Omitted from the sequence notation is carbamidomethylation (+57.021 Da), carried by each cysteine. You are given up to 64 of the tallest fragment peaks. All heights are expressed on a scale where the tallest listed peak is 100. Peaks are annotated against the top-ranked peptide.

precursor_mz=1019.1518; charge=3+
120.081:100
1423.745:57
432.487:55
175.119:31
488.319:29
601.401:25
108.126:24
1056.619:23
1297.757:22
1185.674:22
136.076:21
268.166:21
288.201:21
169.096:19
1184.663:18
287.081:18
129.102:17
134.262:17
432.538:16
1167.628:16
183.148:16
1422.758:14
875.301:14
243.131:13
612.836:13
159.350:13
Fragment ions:
175.12	y1
288.20	y2
488.32	y4
601.40	y5
1056.62	y9
1184.66	y10
1297.76	y11
1167.63	y10-NH3
287.08	b3-H2O
875.30	b7-NH3
169.10	internal PA
268.17	internal PAV
120.08	imm(F)
136.08	imm(Y)
1185.67	y10 iso1
Putative peptide: GCSYFYNYPAVCEFLQNNNLLSIIR (confidence 90%)
PTMs: only the fixed ones
Molecular formula: C138H203N35O40S2
Bond coverage: 7 of 24
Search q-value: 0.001
From protein: Serine/threonine-protein phosphatase 2B catalytic subunit beta isoform (Ppp3cb, P48453)
Taxon: Mus musculus

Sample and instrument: The sample under study is from Mus musculus. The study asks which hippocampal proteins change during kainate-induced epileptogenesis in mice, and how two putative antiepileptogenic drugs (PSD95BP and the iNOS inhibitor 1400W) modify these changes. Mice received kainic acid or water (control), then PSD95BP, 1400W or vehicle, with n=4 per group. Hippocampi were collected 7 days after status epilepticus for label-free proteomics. Recorded for this sample: strain: C57BL/6J; material: hippocampus; time: 7 days after status epilepticus induction. enzyme=trypsin. The measurements were made on Q Exactive.